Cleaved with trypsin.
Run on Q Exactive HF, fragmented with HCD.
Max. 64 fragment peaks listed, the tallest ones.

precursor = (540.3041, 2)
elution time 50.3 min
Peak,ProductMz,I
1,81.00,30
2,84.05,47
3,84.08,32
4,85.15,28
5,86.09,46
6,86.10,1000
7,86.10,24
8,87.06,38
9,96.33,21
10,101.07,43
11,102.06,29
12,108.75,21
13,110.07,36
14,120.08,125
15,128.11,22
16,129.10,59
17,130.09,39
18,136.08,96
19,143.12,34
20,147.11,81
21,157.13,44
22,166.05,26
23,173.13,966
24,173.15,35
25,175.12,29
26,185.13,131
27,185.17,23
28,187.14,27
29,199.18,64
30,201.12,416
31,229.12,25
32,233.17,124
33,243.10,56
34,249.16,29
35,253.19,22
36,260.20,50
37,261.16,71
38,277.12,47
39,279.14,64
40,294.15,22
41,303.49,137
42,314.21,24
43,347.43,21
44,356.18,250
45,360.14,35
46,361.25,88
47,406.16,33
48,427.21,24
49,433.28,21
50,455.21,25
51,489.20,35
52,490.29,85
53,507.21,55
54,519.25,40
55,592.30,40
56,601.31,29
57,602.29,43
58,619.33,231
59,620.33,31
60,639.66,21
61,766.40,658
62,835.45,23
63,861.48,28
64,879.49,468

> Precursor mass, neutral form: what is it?
1078.594 Da, found by subtracting 1.00728 from the m/z and multiplying the difference by 2.

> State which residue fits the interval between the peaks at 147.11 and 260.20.
The residue mass of leucine or isoleucine (L/I) is 113.08, which matches the gap of 113.09.

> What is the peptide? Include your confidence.
SLIFEETLK
Certainty: very strong
Other candidates: -

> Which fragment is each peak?
84.05 is imm. E-H2O, 84.08 is imm. K-NH3, 86.10 is imm. L/I, 102.06 is imm. E, 120.08 is imm. F, 129.10 is y1-H2O, 130.09 is y1-NH3, 147.11 is y1, 173.13 is a2, 201.12 is b2, 233.17 is int IF-CO, 260.20 is y2, 261.16 is int IF, 277.12 is int FE, 314.21 is b3, 360.14 is int EET, 361.25 is y3, 406.16 is int FEE, 490.29 is y4, 507.21 is int FEET, 619.33 is y5, 766.40 is y6, 861.48 is y7-H2O, 879.49 is y7

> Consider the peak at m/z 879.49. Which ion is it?
Identity of m/z 879.49: y7 - the last 7 residues (IFEETLK), charge 1+.

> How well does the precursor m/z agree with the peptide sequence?
Calculation gives m/z 540.3028, hence an error of +2.4 ppm.

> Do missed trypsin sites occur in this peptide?
Zero missed sites.